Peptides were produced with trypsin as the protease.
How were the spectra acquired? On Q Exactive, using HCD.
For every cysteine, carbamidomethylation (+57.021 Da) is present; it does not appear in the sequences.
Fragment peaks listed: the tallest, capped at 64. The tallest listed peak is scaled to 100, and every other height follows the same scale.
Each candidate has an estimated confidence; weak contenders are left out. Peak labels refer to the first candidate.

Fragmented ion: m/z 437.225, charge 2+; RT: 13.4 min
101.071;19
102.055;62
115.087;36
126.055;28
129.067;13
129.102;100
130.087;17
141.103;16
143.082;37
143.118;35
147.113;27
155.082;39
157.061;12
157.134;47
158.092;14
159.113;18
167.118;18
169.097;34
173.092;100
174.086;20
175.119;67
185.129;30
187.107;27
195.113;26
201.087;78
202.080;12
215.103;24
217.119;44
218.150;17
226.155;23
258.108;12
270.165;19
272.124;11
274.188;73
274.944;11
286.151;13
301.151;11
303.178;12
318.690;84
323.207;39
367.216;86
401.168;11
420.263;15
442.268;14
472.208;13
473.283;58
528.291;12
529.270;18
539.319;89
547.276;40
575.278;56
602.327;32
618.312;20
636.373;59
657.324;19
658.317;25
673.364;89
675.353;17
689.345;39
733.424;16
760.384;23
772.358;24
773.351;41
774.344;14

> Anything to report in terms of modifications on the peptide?
The answer is no.

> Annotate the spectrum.
101.071: imm Q, 102.055: imm E, 158.092: y1-NH3, 173.092: a2, 175.119: y1, 201.087: b2, 272.124: b3, 286.151: y2-NH3, 303.178: y2, 401.168: b4, 472.208: b5, 473.283: y4, 602.327: y5, 673.364: y6

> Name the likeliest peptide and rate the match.
1) AEAEAVQR (confidence 99%)

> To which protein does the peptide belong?
Uncharacterized protein (D9Q98_005814, A0A9D4Z1A2), residues 1711 to 1718.